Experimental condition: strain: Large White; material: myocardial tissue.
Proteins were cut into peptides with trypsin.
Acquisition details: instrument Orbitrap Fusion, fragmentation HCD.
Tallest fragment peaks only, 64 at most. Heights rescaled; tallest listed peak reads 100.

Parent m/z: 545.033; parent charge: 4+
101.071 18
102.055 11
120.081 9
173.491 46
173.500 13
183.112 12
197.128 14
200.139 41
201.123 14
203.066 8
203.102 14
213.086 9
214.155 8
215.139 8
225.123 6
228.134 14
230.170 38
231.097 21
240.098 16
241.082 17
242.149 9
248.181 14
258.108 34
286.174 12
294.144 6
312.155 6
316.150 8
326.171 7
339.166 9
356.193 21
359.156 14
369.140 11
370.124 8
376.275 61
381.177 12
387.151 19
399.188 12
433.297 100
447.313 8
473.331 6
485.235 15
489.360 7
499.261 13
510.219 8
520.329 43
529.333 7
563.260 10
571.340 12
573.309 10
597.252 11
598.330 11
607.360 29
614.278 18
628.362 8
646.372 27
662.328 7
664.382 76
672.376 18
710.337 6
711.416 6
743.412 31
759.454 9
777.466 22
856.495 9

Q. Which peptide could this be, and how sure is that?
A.
#1 NLQEEISDLTEQLGSSGK(+229.16) (almost certain)

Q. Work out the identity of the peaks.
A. 433.297 y(2) | 664.382 y(5) | 376.275 y(1) | 520.329 y(3) | 200.139 a(2) | 230.170 tag ion | 258.108 internal QE | 607.360 y(4) | 646.372 y(5)-H2O | 777.466 y(6) | 356.193 b(3) | 231.097 internal TE | 387.151 internal QEE | 614.278 b(5) | 101.071 imm(Q) | 240.098 internal QE-H2O | 485.235 b(4) | 359.156 internal TEQ | 228.134 b(2) | 201.123 internal IS | 197.128 internal LT-H2O | 203.102 internal TE-CO | 183.112 internal IS-H2O | 597.252 b(5)-NH3 | 369.140 internal QEE-H2O | 102.055 imm(E) | 759.454 y(6)-H2O | 213.086 internal TE-H2O | 242.149 internal LQ | 339.166 b(3)-NH3 | 215.139 internal LT | 214.155 internal LQ-CO | 316.150 internal ISD | 203.066 internal SD | 710.337 b(6)-NH3

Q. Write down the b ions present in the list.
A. b2, b3, b4 and b5.

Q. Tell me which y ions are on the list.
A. y1, y2, y3, y4, y5 and y6.

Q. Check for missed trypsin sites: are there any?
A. None.

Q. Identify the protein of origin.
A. Myosin-7 (MYH7, P79293), residues 1504 to 1521; it is shared, with other genes numbering 22.